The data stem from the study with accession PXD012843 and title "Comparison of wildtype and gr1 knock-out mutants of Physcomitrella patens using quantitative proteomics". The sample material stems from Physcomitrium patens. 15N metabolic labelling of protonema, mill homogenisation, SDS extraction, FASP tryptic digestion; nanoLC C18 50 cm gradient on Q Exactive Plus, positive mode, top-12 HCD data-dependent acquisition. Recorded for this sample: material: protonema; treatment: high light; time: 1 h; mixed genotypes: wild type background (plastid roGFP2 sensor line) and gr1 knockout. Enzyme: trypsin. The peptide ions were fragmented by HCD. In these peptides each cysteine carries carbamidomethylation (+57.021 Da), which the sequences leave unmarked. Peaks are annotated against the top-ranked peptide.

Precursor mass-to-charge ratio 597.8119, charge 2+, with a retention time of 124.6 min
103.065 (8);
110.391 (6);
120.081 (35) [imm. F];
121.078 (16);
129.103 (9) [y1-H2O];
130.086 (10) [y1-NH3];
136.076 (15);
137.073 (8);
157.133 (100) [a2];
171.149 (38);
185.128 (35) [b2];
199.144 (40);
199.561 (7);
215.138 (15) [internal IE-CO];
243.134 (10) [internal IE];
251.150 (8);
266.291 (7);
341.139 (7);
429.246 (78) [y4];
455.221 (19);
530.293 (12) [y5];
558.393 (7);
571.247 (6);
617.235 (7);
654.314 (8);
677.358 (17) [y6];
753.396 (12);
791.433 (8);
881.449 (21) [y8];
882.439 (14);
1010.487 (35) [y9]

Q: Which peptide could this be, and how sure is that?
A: AIEGFFTPGQK (99%)

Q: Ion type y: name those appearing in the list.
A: y4, y5, y6, y8 and y9.

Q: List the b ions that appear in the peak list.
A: b2.

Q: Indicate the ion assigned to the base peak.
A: You are looking at a2 at m/z 157.133, which corresponds to the first 2 residues (AI), charge 1+, minus CO.